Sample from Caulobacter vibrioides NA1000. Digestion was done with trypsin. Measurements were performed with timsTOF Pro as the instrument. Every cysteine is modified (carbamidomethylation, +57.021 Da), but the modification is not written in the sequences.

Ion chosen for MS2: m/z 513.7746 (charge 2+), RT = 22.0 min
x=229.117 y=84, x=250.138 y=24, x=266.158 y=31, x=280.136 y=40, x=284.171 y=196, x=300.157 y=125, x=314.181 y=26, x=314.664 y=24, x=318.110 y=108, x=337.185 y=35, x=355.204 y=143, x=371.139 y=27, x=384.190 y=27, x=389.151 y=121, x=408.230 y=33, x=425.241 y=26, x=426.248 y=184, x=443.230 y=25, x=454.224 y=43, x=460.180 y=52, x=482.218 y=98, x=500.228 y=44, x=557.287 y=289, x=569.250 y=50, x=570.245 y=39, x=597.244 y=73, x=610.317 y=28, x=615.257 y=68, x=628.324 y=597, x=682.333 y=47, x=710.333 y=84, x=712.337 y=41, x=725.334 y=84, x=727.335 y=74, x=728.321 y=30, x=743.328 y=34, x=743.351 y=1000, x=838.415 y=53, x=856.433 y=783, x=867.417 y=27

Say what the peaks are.
229.117 is internal ID, 284.171 is y2, 300.157 is internal IDA, 314.664 is y6(2+), 318.110 is internal DAM, 355.204 is y3, 389.151 is internal DAMA, 426.248 is y4, 557.287 is y5, 628.324 is y6, 725.334 is y7-H2O, 743.351 is y7, 838.415 is y8-H2O, 856.433 is y8

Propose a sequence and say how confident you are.
AVIDAMAAHK (99%)

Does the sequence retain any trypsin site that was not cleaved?
Zero.

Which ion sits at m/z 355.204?
The ion y3 gives the peak at m/z 355.204; it corresponds to the last 3 residues (AHK), charge 1+.

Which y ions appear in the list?
y2, y3, y4, y5, y6, y7 and y8.